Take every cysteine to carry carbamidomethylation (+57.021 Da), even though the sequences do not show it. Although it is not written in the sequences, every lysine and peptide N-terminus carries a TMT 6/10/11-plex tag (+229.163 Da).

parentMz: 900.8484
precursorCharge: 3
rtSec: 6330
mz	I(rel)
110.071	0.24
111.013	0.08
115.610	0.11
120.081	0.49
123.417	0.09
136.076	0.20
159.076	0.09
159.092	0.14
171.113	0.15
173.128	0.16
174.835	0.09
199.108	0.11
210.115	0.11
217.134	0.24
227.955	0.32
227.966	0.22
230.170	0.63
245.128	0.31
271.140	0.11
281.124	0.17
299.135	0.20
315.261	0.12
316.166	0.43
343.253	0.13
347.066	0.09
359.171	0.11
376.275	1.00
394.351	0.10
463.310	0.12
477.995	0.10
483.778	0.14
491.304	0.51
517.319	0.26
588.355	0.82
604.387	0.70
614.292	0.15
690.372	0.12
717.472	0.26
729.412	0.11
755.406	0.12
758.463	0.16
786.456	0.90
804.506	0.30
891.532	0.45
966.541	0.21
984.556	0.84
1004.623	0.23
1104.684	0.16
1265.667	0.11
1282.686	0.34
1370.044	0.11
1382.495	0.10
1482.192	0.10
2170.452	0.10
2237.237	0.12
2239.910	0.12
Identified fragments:
376.28  y_1+
491.30  y_2+
604.39  y_3+
717.47  y_4+
804.51  y_5+
891.53  y_6+
1004.62  y_7+
343.25  b_1+
517.32  b_3+
588.36  b_4+
786.46  b_6+
984.56  b_8+
1282.69  b_11+
966.54  b_8-H2O+
1265.67  b_11-NH3+
315.26  a_1+
758.46  a_6+
159.08  internal SA
171.11  internal AV
199.11  internal PT
217.13  internal PF-CO
245.13  internal PF
281.12  internal PSN-H2O
299.14  internal PSN
316.17  internal PFA
359.17  internal NPF
614.29  internal PSNPFA
120.08  imm. F
230.17  whole tag
Peptide candidates: {"LSSAPTPTPSNPFAVLSSLIDK": "99%"}
Mods: only the fixed ones; Monoisotopic mass: 2699.5151 Da; Precursor error: +3.1 ppm; Cleavages seen: 13 of 21; From protein: Eukaryotic translation initiation factor 4G1, isoform B (eIF4G1, A8DZ29); Location: 1407-1428; Taxon: Drosophila melanogaster; Stretches of unproven order: P5-T6, P7-T8, P9-N11, P12-V15

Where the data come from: The material is from Drosophila melanogaster. Experimental condition: material: embryos; time: 18-24 h after egg laying; extract: anti-HA immunoprecipitation; mixed conditions: BRWD3-HA IP and Oregon-R control IP, 3 replicates each. Enzymatic digestion was performed using trypsin. Tandem mass spectra were obtained on Orbitrap Fusion by means of HCD fragmentation.